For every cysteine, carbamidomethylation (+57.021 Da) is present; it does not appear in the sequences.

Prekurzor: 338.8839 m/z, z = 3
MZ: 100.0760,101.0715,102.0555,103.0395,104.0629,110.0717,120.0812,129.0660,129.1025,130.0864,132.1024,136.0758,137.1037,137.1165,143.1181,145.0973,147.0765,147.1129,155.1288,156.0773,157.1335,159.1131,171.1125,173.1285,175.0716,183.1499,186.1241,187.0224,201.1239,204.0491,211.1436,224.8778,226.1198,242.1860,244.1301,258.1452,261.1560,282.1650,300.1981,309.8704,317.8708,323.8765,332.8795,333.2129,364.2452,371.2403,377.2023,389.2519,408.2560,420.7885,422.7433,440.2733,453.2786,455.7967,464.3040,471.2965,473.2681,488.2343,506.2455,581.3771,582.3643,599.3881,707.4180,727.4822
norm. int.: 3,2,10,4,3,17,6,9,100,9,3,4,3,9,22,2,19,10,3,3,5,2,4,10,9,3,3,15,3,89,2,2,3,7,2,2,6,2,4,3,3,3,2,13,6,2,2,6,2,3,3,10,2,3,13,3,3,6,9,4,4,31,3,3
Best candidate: SSLKPIKNK, 99%
Formula: C45H83N13O13; Error: +6.4 ppm; Backbone bonds with an ion: 7 of 8; Measured neutral mass: 1013.630 Da; Order not shown by the fragments: P5-I6
Peak identities:
ion	m/z
y1-H2O	129.10
y5	599.39
a2	147.08
y8 2+	464.30
y1	147.11
b2	175.07
y1-NH3	130.09
y3	389.25
y6 2+	364.25
y2	261.16
y5 2+	300.20
y5-NH3	582.36
y8 3+	309.87
y7 2+	420.79
y6	727.48
p-H2O 3+	332.88
y2-NH3	244.13
y3-H2O	371.24

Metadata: Taxon: Homo sapiens. Sample details: material: cells; extract: HLA class I bound peptides (immunoprecipitation); method: Q Exactive. Fragmented using HCD.